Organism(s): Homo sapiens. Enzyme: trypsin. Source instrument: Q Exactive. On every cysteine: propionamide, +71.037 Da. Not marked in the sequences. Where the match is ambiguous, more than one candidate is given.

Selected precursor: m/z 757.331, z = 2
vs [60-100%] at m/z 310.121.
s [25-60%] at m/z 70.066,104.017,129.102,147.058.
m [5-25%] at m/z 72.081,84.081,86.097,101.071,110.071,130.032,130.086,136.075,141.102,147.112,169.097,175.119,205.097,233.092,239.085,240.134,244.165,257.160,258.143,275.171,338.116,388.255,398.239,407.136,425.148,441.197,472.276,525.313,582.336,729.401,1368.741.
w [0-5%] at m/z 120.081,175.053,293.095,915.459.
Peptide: CYSCGEFGHIQK (near certain)
Modifications: only the fixed ones
Theoretical neutral mass: 1512.6490 Da
Share of listed intensity explained: 64%
Backbone bonds with an ion: 9 of 11
Source protein: CCHC-type zinc finger nucleic acid binding protein (CNBP, P62633)
Location: 119-130
Residues whose order the peaks leave open: C1-Y2, G5-E6
Fragment ions: y1 +K at 147.11; y2 +Q at 275.17; y3 +I at 388.26; y4 +H at 525.31; y5 +G at 582.34; y6 +F at 729.40; y8 +GE at 915.46; b2 +CY at 338.12; b3 +S at 425.15; y1-H2O at 129.10; y1-NH3 at 130.09; y2-H2O at 257.16; y2-NH3 at 258.14; b3-H2O at 407.14; a1 at 147.06; a2 at 310.12; internal FG at 205.10; imm K-NH3 at 84.08; imm L/I at 86.10; imm Q at 101.07; imm H at 110.07; imm F at 120.08; imm Y at 136.08